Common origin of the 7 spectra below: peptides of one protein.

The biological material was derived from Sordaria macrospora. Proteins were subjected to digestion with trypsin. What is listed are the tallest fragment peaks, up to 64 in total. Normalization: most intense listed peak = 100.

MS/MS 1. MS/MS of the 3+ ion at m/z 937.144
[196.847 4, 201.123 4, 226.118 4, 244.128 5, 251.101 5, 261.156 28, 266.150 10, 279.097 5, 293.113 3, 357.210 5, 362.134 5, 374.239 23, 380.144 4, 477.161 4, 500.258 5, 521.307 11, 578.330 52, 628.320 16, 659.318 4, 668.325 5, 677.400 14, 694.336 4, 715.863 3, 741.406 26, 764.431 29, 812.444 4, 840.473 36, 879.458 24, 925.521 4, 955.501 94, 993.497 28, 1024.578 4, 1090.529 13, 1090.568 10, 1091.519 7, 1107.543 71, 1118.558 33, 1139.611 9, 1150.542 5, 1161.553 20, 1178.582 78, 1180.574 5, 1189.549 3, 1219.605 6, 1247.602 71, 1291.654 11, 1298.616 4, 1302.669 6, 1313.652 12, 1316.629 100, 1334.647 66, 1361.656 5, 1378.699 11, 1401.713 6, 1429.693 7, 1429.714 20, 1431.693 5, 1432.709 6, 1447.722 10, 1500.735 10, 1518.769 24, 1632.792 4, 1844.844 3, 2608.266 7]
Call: IAPPAPHQIVDYESLANNDSVGFLNK
Est. probability: 99%
Ions assigned:
| m/z | ion |
|---|---|
| 201.123 | internal SL |
| 244.128 | y(2)-NH3 |
| 251.101 | internal DY-CO |
| 261.156 | y(2) |
| 266.150 | internal APP |
| 279.097 | internal DY |
| 293.113 | internal YE |
| 357.210 | y(3)-NH3 |
| 362.134 | internal YES-H2O |
| 374.239 | y(3) |
| 380.144 | internal YES |
| 521.307 | y(4) |
| 578.330 | y(5) |
| 628.320 | internal PPAPHQ |
| 677.400 | y(6) |
| 764.431 | y(7) |
| 812.444 | b(8) |
| 879.458 | y(8) |
| 925.521 | b(9) |
| 993.497 | y(9) |
| 1024.578 | b(10) |
| 1090.529 | y(10)-NH3 |
| 1107.543 | y(10) |
| 1139.611 | b(11) |
| 1161.553 | y(11)-NH3 |
| 1178.582 | y(11) |
| 1180.574 | y(21)++ |
| 1291.654 | y(12) |
| 1302.669 | b(12) |
| 1361.656 | y(13)-NH3 |
| 1378.699 | y(13) |
| 1500.735 | b(14)-H2O |
| 1518.769 | b(14) |
| 2608.266 | y(24)-NH3 |

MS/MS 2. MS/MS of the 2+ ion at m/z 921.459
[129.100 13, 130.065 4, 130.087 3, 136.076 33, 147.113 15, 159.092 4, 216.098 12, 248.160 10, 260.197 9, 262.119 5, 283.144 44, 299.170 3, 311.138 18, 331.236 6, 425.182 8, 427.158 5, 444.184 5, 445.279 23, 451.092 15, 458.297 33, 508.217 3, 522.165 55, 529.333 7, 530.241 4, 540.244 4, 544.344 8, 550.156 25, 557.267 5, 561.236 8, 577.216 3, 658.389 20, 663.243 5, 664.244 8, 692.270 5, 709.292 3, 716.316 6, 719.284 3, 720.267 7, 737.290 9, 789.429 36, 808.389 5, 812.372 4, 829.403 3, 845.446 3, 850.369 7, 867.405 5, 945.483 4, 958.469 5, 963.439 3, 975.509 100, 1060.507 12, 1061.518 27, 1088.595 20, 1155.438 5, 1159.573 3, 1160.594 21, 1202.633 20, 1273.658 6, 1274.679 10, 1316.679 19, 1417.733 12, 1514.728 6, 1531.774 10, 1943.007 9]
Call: YFNTNNIWMNVNAIK
Est. probability: 90%
Ions assigned:
| m/z | ion |
|---|---|
| 130.087 | y(1)-NH3 |
| 136.076 | Y immonium |
| 147.113 | y(1) |
| 159.092 | W immonium |
| 216.098 | internal NT |
| 260.197 | y(2) |
| 262.119 | internal FN |
| 283.144 | a(2) |
| 299.170 | internal NAI |
| 311.138 | b(2) |
| 331.236 | y(3) |
| 425.182 | b(3) |
| 444.184 | internal NTNN |
| 445.279 | y(4) |
| 508.217 | b(4)-H2O |
| 544.344 | y(5) |
| 658.389 | y(6) |
| 737.290 | b(6)-NH3 |
| 789.429 | y(7) |
| 850.369 | b(7)-NH3 |
| 867.405 | b(7) |
| 958.469 | y(8)-NH3 |
| 975.509 | y(8) |
| 1088.595 | y(9) |
| 1202.633 | y(10) |
| 1316.679 | y(11) |
| 1417.733 | y(12) |
| 1514.728 | y(13)-NH3 |
| 1531.774 | y(13) |

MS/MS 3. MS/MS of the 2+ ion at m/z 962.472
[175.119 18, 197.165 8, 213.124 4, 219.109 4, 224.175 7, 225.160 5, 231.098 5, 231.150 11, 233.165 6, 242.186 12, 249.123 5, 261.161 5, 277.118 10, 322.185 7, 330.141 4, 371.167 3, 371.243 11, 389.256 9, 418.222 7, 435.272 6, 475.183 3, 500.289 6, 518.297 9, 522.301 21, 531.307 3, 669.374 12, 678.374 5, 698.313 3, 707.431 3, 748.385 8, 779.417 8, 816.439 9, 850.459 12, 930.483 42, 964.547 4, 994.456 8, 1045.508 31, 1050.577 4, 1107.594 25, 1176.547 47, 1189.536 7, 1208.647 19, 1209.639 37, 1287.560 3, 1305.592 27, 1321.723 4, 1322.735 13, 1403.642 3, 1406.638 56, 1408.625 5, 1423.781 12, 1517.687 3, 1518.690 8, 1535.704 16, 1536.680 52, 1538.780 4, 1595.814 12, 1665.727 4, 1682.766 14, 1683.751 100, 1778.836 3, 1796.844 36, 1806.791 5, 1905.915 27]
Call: KLFETEMDNFFSLFR
Est. probability: 98%
Ions assigned:
| m/z | ion |
|---|---|
| 175.119 | y(1) |
| 224.175 | b(2)-H2O |
| 225.160 | b(2)-NH3 |
| 231.098 | internal ET |
| 233.165 | internal LF-CO |
| 242.186 | b(2) |
| 249.123 | internal FE-CO |
| 261.161 | internal LF |
| 277.118 | internal FE |
| 322.185 | y(2) |
| 371.243 | b(3)-H2O |
| 389.256 | b(3) |
| 435.272 | y(3) |
| 500.289 | b(4)-H2O |
| 518.297 | b(4) |
| 522.301 | y(4) |
| 669.374 | y(5) |
| 748.385 | b(6) |
| 816.439 | y(6) |
| 930.483 | y(7) |
| 994.456 | b(8) |
| 1045.508 | y(8) |
| 1176.547 | y(9) |
| 1305.592 | y(10) |
| 1406.638 | y(11) |
| 1517.687 | y(12)-H2O |
| 1665.727 | y(13)-NH3 |
| 1682.766 | y(13) |
Probably mixed in: SGGQGDTLTGSIATFLGWR, charge 2, m/z 962.48; its peaks: b(4) 330.141, y(3) 418.222, y(4) 531.307, y(5) 678.374, y(6) 779.417, y(7) 850.459, y(9) 1050.577, y(10) 1107.594, y(11) 1208.647, y(12) 1321.723

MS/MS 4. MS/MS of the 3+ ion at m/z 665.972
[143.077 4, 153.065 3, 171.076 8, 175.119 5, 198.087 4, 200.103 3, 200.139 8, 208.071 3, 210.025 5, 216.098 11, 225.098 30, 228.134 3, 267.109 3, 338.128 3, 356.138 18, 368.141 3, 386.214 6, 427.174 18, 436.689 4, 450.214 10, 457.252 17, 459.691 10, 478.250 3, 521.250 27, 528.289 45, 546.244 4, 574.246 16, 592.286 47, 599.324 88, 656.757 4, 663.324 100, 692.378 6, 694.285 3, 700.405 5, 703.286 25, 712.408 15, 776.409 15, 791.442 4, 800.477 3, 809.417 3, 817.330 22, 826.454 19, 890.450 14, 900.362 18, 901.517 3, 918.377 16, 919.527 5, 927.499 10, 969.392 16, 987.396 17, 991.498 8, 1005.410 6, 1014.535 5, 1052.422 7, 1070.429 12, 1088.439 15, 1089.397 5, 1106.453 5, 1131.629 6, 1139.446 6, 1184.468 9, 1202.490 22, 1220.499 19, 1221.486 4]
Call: SHMAFENTSTNIAAAQM[Oxidation]R
Est. probability: 99%
Ions assigned:
| m/z | ion |
|---|---|
| 153.065 | y(2)-NH3++ |
| 175.119 | y(1) |
| 198.087 | internal NT-H2O |
| 200.103 | internal AQ |
| 200.139 | internal NI-CO |
| 216.098 | internal NT |
| 225.098 | b(2) |
| 228.134 | internal NI |
| 338.128 | b(3)-H2O |
| 356.138 | b(3) |
| 386.214 | y(3)-CH4SO |
| 427.174 | b(4) |
| 450.214 | y(3) |
| 457.252 | y(4)-CH4SO |
| 459.691 | b(8)++ |
| 521.250 | y(4) |
| 528.289 | y(5)-CH4SO |
| 574.246 | b(5) |
| 592.286 | y(5) |
| 599.324 | y(6)-CH4SO |
| 663.324 | y(6) |
| 703.286 | b(6) |
| 712.408 | y(7)-CH4SO |
| 776.409 | y(7) |
| 817.330 | b(7) |
| 826.454 | y(8)-CH4SO |
| 890.450 | y(8) |
| 900.362 | b(8)-H2O |
| 918.377 | b(8) |
| 927.499 | y(9)-CH4SO |
| 987.396 | b(9)-H2O |
| 991.498 | y(9) |
| 1005.410 | b(9) |
| 1014.535 | y(10)-CH4SO |
| 1088.439 | b(10)-H2O |
| 1106.453 | b(10) |
| 1202.490 | b(11)-H2O |
| 1220.499 | b(11) |

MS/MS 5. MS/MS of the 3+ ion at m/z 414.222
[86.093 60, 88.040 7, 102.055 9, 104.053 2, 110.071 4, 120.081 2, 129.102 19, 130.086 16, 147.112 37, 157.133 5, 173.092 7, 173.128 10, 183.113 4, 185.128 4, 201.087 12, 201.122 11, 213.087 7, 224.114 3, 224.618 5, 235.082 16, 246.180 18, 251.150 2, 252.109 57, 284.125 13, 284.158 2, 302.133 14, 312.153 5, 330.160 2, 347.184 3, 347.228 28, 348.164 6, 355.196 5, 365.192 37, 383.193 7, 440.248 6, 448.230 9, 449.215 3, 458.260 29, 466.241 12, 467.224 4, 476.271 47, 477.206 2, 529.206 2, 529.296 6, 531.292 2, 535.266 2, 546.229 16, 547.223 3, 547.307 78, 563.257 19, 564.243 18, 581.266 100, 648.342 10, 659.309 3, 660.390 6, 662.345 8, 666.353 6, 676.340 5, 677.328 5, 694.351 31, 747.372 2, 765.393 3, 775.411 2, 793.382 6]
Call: NHLTDLAETVK
Est. probability: 99%
Ions assigned:
| m/z | ion |
|---|---|
| 88.040 | D immonium |
| 102.055 | E immonium |
| 110.071 | H immonium |
| 129.102 | y(1)-H2O |
| 130.086 | y(1)-NH3 |
| 147.112 | y(1) |
| 157.133 | internal LA-CO |
| 173.092 | internal AE-CO |
| 173.128 | internal TV-CO |
| 183.113 | internal TV-H2O |
| 185.128 | internal LA |
| 201.087 | internal AE |
| 201.122 | internal TV |
| 224.114 | a(2) |
| 224.618 | b(4)-H2O++ |
| 235.082 | b(2)-NH3 |
| 246.180 | y(2) |
| 251.150 | internal HL |
| 252.109 | b(2) |
| 284.125 | internal AET-H2O |
| 302.133 | internal AET |
| 347.184 | b(3)-H2O |
| 347.228 | y(3) |
| 348.164 | b(3)-NH3 |
| 365.192 | b(3) |
| 383.193 | b(7)++ |
| 448.230 | b(4)-H2O |
| 449.215 | b(4)-NH3 |
| 458.260 | y(4)-H2O |
| 466.241 | b(4) |
| 467.224 | internal HLTD |
| 476.271 | y(4) |
| 529.296 | y(5)-H2O |
| 547.307 | y(5) |
| 563.257 | b(5)-H2O |
| 564.243 | b(5)-NH3 |
| 581.266 | b(5) |
| 660.390 | y(6) |
| 666.353 | a(6) |
| 676.340 | b(6)-H2O |
| 677.328 | b(6)-NH3 |
| 694.351 | b(6) |
| 747.372 | b(7)-H2O |
| 765.393 | b(7) |
| 775.411 | y(7) |

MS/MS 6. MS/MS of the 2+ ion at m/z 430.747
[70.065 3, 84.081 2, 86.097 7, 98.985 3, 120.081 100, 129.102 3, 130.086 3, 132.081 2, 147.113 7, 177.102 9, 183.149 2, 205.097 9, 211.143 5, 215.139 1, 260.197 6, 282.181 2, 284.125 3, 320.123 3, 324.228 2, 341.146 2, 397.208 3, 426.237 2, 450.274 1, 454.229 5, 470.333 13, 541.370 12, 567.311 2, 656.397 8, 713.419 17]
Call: FGDAPLIK
Est. probability: 99%
Ions assigned:
| m/z | ion |
|---|---|
| 70.065 | P immonium |
| 84.081 | K-NH3 immonium |
| 86.097 | L/I immonium |
| 120.081 | F immonium |
| 129.102 | y(1)-H2O |
| 130.086 | y(1)-NH3 |
| 147.113 | y(1) |
| 177.102 | a(2) |
| 183.149 | internal PL-CO |
| 205.097 | b(2) |
| 211.143 | internal PL |
| 260.197 | y(2) |
| 282.181 | internal APL |
| 284.125 | internal DAP |
| 320.123 | b(3) |
| 324.228 | internal PLI |
| 341.146 | internal GDAP |
| 397.208 | internal DAPL |
| 470.333 | y(4) |
| 541.370 | y(5) |
| 656.397 | y(6) |
| 713.419 | y(7) |

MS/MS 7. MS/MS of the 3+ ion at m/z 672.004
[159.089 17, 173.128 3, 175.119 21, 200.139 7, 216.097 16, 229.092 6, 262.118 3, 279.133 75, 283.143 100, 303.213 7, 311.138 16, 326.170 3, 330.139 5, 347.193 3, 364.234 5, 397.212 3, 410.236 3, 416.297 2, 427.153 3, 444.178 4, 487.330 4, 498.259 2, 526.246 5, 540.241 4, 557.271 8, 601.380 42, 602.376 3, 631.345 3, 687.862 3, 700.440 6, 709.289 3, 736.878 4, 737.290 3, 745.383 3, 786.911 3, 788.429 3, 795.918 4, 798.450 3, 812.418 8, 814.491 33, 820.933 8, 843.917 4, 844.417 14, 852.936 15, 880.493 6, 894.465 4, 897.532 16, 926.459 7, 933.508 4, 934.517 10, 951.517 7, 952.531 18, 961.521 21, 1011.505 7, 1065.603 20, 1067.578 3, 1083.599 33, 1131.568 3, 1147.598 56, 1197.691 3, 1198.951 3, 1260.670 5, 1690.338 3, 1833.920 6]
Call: YFNTNNIWM[Oxidation]NVNAIKR
Est. probability: 99%
Ions assigned:
| m/z | ion |
|---|---|
| 159.089 | W immonium |
| 175.119 | y(1) |
| 200.139 | y(3)-NH3++ |
| 216.097 | internal NT |
| 229.092 | internal NN |
| 262.118 | internal FN |
| 283.143 | a(2) |
| 303.213 | y(2) |
| 311.138 | b(2) |
| 330.139 | internal NTN |
| 416.297 | y(3) |
| 444.178 | internal NTNN |
| 487.330 | y(4) |
| 601.380 | y(5) |
| 687.862 | y(11)++ |
| 700.440 | y(6) |
| 737.290 | b(6)-NH3 |
| 786.911 | y(13)-NH3++ |
| 814.491 | y(7) |
| 843.917 | y(14)-NH3++ |
| 961.521 | y(8) |
| 1083.599 | y(9)-CH4SO |
| 1147.598 | y(9) |
| 1260.670 | y(10) |
| 1833.920 | y(15)-NH3 |

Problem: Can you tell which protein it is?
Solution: UTP--glucose-1-phosphate uridylyltransferase (SMACR_04810, A0A8S8ZWD4).

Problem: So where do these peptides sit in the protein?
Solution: SHMAFENTSTNIAAAQMR (33-50), NHLTDLAETVK (51-61), KLFETEMDNFFSLFR (67-81), IAPPAPHQIVDYESLANNDSVGFLNK (98-123), YFNTNNIWMNVNAIK (335-349), YFNTNNIWMNVNAIKR (335-350), FGDAPLIK (413-420).

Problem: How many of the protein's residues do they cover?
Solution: Of 497 residues, they cover 94 (19%).